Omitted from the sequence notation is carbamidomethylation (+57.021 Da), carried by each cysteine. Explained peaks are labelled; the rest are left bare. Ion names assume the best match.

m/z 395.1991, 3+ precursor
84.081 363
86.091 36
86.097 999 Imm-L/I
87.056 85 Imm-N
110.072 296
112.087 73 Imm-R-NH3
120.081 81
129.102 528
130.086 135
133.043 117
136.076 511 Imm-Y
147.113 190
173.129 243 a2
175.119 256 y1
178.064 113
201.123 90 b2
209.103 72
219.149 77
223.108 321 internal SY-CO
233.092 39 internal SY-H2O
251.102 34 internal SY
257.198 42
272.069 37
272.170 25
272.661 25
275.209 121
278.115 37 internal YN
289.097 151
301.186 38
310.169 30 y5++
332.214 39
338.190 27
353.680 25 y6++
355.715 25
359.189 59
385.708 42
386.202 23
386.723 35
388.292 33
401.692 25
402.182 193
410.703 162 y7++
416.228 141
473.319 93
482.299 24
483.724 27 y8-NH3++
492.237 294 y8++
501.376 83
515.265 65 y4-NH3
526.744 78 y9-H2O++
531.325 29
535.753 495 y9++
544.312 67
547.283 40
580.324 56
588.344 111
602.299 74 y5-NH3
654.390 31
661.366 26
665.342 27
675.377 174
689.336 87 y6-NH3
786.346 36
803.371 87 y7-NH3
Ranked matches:
#1 LSYNSSSNRR	0.99
Mods: none
Calculated mass: 1182.5741 Da
Precursor error: +1.1 ppm
Share of listed intensity explained: 51%
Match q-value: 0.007
Protein match: Large ribosomal subunit protein eL34 (DPMN_035855, A0A9D4MCL9)
Residues: 11-20
Precursor neutral mass: 1182.575 Da

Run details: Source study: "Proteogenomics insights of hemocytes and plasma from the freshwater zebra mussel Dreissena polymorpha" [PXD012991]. The specimen is from Dreissena polymorpha. Digestion protease: trypsin. The instrument in this experiment was Q Exactive.